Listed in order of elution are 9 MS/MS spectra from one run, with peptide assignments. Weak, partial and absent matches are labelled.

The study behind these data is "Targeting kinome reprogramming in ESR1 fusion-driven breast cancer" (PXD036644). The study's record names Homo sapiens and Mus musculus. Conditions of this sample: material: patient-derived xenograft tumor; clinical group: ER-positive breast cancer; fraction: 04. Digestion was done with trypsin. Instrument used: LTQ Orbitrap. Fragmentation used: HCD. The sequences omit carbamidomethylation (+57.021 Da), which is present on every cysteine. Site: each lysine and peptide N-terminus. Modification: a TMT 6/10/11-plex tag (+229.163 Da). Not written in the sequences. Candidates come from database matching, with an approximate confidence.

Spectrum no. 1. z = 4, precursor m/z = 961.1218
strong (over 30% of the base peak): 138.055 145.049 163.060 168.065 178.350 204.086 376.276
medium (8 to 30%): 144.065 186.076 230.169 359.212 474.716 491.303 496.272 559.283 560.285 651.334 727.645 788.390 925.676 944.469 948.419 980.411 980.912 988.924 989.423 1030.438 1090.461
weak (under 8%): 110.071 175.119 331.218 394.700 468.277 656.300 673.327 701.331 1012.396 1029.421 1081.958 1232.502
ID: EHCN(HexNAc2Hex9)GSDCHCDK
Confidence: 90%
Other possibilities: none found
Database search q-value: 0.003 | Protein: Laminin subunit beta-1 (Lamb1, P02469) | Residues: 1038-1049 | Organism: Mus musculus
Identified fragments: 110.07 H immonium, 138.06 oxonium HexNAc fragment, 144.07 oxonium HexNAc fragment, 168.07 oxonium HexNAc-2H2O, 186.08 oxonium HexNAc-H2O, 204.09 oxonium HexNAc, 230.17 tag ion, 331.22 a1, 359.21 b1, 376.28 y1, 394.70 y4^2, 468.28 a2, 474.72 y5^2, 491.30 y2, 496.27 b2, 651.33 y3, 656.30 b3, 788.39 y4, 948.42 y5, 988.92 Y0^2, 989.42 Y0^2 iso1, 1012.40 b7-NH3, 1029.42 b7, 1090.46 Y1^2

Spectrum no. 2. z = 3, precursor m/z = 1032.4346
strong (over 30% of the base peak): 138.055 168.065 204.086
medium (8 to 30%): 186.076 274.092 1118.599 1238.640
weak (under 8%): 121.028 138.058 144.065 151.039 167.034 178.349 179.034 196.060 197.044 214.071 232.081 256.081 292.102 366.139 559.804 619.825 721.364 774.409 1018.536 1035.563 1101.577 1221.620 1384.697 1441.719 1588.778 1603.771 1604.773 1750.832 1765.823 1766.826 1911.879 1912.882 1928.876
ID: no reliable match

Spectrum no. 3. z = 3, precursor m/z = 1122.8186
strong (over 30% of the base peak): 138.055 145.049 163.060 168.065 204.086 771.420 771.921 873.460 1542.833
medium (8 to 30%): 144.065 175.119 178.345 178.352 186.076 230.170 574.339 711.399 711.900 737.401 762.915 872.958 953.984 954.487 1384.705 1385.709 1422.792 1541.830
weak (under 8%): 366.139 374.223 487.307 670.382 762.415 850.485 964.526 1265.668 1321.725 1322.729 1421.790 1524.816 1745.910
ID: GSLSYLN(HexNAc2Hex10)VTR as its M+1 isotope
Confidence: 90%
Other possibilities: none found
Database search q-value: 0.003 | Protein: Cathepsin D (CTSD, P07339) | Residues: 257-266 | Organism: Homo sapiens
Identified fragments: 138.06 oxonium HexNAc fragment, 144.07 oxonium HexNAc fragment, 168.07 oxonium HexNAc-2H2O, 175.12 y1, 186.08 oxonium HexNAc-H2O, 204.09 oxonium HexNAc, 230.17 tag ion, 366.14 oxonium HexHexNAc, 374.22 b2, 487.31 b3, 574.34 b4, 737.40 b5, 771.42 Y1^2, 771.92 Y1^2 iso1, 850.49 b6, 872.96 Y2^2, 873.46 Y2^2 iso1, 953.98 Y3^2, 954.49 Y3^2 iso1, 964.53 b7, 1541.83 Y1, 1542.83 Y1 iso1

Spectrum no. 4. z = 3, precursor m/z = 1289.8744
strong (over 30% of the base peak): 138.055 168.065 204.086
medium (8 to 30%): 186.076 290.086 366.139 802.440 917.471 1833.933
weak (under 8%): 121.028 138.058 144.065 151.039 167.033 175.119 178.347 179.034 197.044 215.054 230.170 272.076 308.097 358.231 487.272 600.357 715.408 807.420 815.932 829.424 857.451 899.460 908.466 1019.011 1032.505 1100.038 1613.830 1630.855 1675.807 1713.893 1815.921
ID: QELN(HexNAc4Hex5NeuGc2)DSLQVAER
Confidence: 90%
Other possibilities: none found
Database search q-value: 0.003 | Protein: Clusterin (Clu, Q06890) | Residues: 324-335 | Organism: Mus musculus
Identified fragments: 138.06 oxonium HexNAc fragment, 144.07 oxonium HexNAc fragment, 168.07 oxonium HexNAc-2H2O, 175.12 y1, 186.08 oxonium HexNAc-H2O, 204.09 oxonium HexNAc, 230.17 tag ion, 290.09 oxonium NeuGc-H2O, 308.10 oxonium NeuGc, 358.23 b1, 366.14 oxonium HexHexNAc, 487.27 b2, 600.36 b3, 715.41 y6, 802.44 y7, 815.93 Y0^2, 829.42 b5, 899.46 y8-H2O, 917.47 y8, 1019.01 Y2^2, 1100.04 Y3^2, 1630.86 Y0, 1833.93 Y1

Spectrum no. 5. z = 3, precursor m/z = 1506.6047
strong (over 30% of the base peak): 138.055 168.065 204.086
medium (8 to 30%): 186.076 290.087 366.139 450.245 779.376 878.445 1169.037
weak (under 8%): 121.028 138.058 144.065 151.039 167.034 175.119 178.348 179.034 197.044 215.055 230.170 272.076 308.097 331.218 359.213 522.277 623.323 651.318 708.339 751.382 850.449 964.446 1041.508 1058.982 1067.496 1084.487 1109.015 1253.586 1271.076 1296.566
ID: EYEGAVYPDNTTDFQR, glycosylated (about 2384 Da of glycan, composition uncertain)
Confidence: 90%
Other possibilities: none found
Identified fragments: 138.06 oxonium HexNAc fragment, 144.07 oxonium HexNAc fragment, 168.07 oxonium HexNAc-2H2O, 175.12 y1, 186.08 oxonium HexNAc-H2O, 204.09 oxonium HexNAc, 230.17 tag ion, 331.22 a1, 359.21 b1, 366.14 oxonium HexHexNAc, 450.25 y3, 522.28 b2, 623.32 a3, 651.32 b3, 708.34 b4, 751.38 a5, 779.38 b5, 850.45 a6, 878.45 b6, 1041.51 b7, 1067.50 Y0^2, 1169.04 Y1^2, 1253.59 b9

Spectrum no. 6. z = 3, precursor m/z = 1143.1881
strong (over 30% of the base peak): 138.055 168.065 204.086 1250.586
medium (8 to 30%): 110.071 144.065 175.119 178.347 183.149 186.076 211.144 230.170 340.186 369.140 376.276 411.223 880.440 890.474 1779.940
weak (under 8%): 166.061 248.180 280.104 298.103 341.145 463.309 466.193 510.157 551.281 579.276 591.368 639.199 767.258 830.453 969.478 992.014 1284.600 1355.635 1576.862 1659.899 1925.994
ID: not identified

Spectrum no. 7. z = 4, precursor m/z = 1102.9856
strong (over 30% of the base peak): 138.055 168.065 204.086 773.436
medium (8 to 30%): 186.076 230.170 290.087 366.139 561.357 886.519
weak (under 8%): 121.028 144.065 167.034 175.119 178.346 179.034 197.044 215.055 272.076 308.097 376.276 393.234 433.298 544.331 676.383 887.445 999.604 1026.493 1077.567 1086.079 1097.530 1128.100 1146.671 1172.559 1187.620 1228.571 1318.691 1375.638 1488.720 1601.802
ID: YTGN(HexNAc4Hex5NeuGc2)ASAMFILPDQGK as its M+1 isotope
Confidence: 90%
Other possibilities: none found
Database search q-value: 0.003
Identified fragments: 138.06 oxonium HexNAc fragment, 144.07 oxonium HexNAc fragment, 168.07 oxonium HexNAc-2H2O, 186.08 oxonium HexNAc-H2O, 204.09 oxonium HexNAc, 230.17 tag ion, 290.09 oxonium NeuGc-H2O, 308.10 oxonium NeuGc, 366.14 oxonium HexHexNAc, 376.28 y1, 393.23 b1, 433.30 y2, 544.33 y3-NH3, 561.36 y3, 676.38 y4, 773.44 y5, 886.52 y6, 999.60 y7, 1086.08 Y0^2, 1146.67 y8, 1172.56 b9, 1187.62 Y1^2

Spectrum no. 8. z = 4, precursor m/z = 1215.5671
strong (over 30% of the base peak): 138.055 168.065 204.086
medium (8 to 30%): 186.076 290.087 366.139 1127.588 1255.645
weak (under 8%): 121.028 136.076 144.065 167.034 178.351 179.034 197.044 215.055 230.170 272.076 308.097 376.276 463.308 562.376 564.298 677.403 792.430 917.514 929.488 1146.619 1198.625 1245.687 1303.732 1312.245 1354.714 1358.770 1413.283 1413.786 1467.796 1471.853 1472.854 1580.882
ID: unknown

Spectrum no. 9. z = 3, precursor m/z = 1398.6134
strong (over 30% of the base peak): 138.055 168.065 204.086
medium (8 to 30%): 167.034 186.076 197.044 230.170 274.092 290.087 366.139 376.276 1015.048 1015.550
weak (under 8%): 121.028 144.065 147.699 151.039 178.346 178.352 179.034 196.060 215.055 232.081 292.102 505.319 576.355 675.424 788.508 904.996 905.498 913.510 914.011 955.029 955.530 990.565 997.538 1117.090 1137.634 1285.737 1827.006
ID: NMTLFSDLVAEK, glycosylated (about 2368 Da of glycan, composition uncertain)
Confidence: 90%
Other possibilities: none found
Identified fragments: 138.06 oxonium HexNAc fragment, 144.07 oxonium HexNAc fragment, 168.07 oxonium HexNAc-2H2O, 186.08 oxonium HexNAc-H2O, 204.09 oxonium HexNAc, 230.17 tag ion, 274.09 oxonium NeuAc-H2O, 292.10 oxonium NeuAc, 366.14 oxonium HexHexNAc, 376.28 y1, 505.32 y2, 576.36 y3, 675.42 y4, 788.51 y5, 913.51 Y0^2, 914.01 Y0^2 iso1, 990.57 y7, 1015.05 Y1^2, 1015.55 Y1^2 iso1, 1137.63 y8